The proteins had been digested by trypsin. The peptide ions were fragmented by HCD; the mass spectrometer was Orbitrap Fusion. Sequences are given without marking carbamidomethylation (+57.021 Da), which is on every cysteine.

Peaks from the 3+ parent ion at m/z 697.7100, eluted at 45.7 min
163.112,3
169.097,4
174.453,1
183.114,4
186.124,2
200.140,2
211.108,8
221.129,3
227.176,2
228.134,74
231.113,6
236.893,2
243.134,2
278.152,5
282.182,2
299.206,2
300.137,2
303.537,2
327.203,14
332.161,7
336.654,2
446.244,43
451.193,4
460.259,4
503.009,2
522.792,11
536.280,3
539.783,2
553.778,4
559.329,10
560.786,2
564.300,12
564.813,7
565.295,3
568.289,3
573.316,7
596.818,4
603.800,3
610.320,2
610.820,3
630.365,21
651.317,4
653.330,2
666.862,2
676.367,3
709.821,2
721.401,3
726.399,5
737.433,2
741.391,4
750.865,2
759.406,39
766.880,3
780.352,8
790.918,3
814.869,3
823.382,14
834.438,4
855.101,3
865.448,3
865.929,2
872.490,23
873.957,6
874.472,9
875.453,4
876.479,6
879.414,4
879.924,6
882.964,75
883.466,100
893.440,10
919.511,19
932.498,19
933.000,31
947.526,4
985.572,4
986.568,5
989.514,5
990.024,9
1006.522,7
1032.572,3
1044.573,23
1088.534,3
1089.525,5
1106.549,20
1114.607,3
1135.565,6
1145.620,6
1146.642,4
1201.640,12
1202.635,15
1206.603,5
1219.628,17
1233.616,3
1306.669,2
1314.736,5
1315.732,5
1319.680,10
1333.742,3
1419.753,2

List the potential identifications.
LNVPSEHLSEIIEALPAMK
Match probability: 99%
Close rivals: n/a

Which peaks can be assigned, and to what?
169.10 int(PA), 200.14 a2, 211.11 b2-NH3, 227.18 int(II), 228.13 b2, 243.13 int(EI), 278.15 y2, 282.18 int(ALP), 299.21 a3, 300.14 int(PAM), 327.20 b3, 332.16 y3-NH3, 446.24 y4, 451.19 int(PSEH), 553.78 b10++, 559.33 y5, 610.32 b11++, 610.82 b11++ isotope, 630.37 y6, 666.86 b12++, 726.40 y13++, 741.39 y7-H2O, 759.41 y7, 790.92 y14++, 834.44 y15++, 872.49 y8, 873.96 y16-H2O++, 882.96 y16++, 883.47 y16++ isotope, 932.50 y17++, 933.00 y17++ isotope, 985.57 y9, 986.57 y9 isotope, 989.51 y18++, 990.02 y18++ isotope, 1088.53 b10-H2O, 1089.53 b10-NH3, 1106.55 b10, 1114.61 y10, 1201.64 y11, 1202.64 y11 isotope, 1219.63 b11, 1314.74 y12, 1315.73 y12 isotope

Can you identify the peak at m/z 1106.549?
The signal at m/z 1106.549 corresponds to b10, namely the first 10 residues (LNVPSEHLSE), charge 1+.

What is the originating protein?
ATP phosphoribosyltransferase (hisG, A0A0D8FT84), residues 224 to 242.